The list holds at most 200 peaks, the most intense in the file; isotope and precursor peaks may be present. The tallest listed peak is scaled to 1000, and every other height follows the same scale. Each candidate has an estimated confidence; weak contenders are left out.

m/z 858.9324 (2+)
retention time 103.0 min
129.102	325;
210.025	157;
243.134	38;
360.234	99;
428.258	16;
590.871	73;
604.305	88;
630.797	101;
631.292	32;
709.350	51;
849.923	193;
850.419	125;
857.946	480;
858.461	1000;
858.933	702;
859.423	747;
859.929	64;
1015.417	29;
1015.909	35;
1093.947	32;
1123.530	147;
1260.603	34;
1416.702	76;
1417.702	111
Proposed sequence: ELLTHGFTVDEN[Deamidated]GRK
Assignment confidence: 90%
Bonds covered: 5 of 14 | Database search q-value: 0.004 | Species: Pseudomonas putida | Observed mass: 1715.850 Da
Peaks accounted for: 129.102: y1-H2O+; 243.134: b2+; 360.234: y3+; 604.305: y5+; 630.797: y11++; 849.923: parent-H2O++; 850.419: parent-H2O++ isotope; 858.933: parent++; 1123.530: y10+; 1260.603: y11+

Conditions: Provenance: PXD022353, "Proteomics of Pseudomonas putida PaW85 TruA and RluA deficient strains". The sample is from Pseudomonas putida KT2440. Peptides were produced with trypsin as the protease. The mass spectrometer used for acquisition was LTQ Orbitrap XL.